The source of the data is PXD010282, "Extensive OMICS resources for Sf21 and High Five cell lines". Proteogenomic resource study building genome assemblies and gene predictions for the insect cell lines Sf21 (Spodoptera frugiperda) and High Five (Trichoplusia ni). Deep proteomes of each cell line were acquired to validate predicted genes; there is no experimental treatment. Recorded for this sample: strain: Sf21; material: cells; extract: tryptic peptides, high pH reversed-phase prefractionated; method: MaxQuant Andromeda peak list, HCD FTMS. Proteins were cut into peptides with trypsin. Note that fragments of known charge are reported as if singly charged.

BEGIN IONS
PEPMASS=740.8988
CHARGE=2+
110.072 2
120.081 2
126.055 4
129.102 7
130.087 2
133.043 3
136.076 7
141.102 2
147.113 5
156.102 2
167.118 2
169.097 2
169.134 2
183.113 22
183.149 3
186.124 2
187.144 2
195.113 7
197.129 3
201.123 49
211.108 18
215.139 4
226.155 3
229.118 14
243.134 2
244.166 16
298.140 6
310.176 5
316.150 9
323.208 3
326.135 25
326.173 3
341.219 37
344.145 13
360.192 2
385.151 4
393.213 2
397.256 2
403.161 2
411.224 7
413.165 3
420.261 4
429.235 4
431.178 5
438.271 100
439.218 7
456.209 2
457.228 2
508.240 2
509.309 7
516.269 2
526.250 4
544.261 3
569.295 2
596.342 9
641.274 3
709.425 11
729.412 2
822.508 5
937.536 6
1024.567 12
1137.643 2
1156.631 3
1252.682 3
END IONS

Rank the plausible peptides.
EVDLSDILSAPPPK
Conf.: 99%
Could also be: none

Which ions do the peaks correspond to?
129.102 y1-H2O, 130.087 y1-NH3, 141.102 internal AP-CO, 147.113 y1, 167.118 internal PP-CO, 169.097 internal AP, 195.113 internal PP, 201.123 a2, 211.108 b2-H2O, 226.155 y2-H2O, 229.118 b2, 244.166 y2, 316.150 a3, 323.208 y3-H2O, 326.135 b3-H2O, 341.219 y3, 344.145 b3, 420.261 y4-H2O, 429.235 a4, 431.178 internal DLSD, 438.271 y4, 439.218 b4-H2O, 457.228 b4, 509.309 y5, 516.269 a5, 526.250 b5-H2O, 544.261 b5, 596.342 y6, 641.274 b6-H2O, 709.425 y7, 822.508 y8, 937.536 y9, 1024.567 y10, 1137.643 y11, 1252.682 y12

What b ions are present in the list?
b2, b3, b4 and b5.

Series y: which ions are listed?
y1, y2, y3, y4, y5, y6, y7, y8, y9, y10, y11 and y12.

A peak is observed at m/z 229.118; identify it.
m/z: 229.118 | Ion: b2 | Description: the first 2 residues (EV), charge 1+